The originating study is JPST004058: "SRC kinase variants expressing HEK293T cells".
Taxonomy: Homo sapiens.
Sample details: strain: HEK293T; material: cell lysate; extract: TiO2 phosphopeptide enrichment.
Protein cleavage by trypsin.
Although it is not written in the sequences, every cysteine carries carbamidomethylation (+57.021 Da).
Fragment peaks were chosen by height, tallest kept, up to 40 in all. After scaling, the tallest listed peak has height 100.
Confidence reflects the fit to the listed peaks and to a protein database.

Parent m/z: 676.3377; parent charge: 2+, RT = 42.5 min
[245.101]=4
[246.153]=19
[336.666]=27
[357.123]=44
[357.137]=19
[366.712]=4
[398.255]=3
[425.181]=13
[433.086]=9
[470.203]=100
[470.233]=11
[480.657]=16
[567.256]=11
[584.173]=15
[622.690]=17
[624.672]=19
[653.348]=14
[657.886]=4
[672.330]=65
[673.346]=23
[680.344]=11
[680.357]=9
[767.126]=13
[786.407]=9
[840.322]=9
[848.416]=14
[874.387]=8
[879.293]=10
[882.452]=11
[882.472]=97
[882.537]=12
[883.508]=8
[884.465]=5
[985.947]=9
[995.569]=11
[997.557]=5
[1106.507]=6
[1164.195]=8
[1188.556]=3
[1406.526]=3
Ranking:
1) IY[+79.9663]IPLPEEAAR 99%
Mods: phosphorylation on Y2; Precursor error: +1.8 ppm; Share of listed intensity explained: 56%; Bonds covered: 5 of 10; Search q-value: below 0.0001; Protein: Vacuolar protein sorting-associated protein 4A (VPS4A, Q9UN37); Organism: Homo sapiens
Ion assignments:
- 246.153: y2
- 336.666: y6²⁺
- 357.123: b2
- 470.203: b3
- 567.256: b4
- 672.330: y6
- 680.344: b5
- 882.472: y8
- 995.569: y9
- 1106.507: b9